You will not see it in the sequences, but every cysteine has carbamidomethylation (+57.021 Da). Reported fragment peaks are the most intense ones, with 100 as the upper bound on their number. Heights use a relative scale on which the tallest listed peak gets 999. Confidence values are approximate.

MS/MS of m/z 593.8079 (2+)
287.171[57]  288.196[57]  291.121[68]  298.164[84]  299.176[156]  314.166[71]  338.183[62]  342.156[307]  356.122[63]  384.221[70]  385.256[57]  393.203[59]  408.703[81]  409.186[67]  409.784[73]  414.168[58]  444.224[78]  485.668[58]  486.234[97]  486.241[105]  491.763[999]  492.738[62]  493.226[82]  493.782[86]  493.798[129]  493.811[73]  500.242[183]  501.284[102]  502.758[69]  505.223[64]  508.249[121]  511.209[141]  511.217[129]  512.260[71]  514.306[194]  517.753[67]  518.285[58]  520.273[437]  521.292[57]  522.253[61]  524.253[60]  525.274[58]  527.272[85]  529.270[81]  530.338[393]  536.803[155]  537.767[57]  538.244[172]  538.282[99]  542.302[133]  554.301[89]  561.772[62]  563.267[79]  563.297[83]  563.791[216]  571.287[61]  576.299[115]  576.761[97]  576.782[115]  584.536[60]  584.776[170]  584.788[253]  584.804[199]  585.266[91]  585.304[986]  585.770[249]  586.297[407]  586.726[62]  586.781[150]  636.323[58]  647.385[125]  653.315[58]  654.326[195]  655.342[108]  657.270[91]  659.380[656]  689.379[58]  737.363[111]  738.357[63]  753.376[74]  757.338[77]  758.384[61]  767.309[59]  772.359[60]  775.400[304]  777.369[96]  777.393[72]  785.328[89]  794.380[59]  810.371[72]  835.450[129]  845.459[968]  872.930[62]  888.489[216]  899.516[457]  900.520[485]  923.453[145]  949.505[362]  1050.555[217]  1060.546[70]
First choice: FGHWEQVKR
Confidence: 0.99
Precursor mass error: -2.6 ppm; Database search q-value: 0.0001
Fragment ions:
* 342.156 = b3
* 385.256 = y3-NH3
* 491.763 = y7++
* 520.273 = y8++
* 530.338 = y4
* 584.804 = prec-H2O++
* 657.270 = b5
* 659.380 = y5
* 757.338 = a6
* 785.328 = b6
* 845.459 = y6

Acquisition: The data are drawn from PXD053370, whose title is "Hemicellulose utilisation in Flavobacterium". This one is from Flavobacterium sp. F52. Sample details: strain: DSM2064 (UW101); material: whole cells; medium: minimal A medium with glucose. The protease used was trypsin. Spectrometer: Orbitrap Fusion.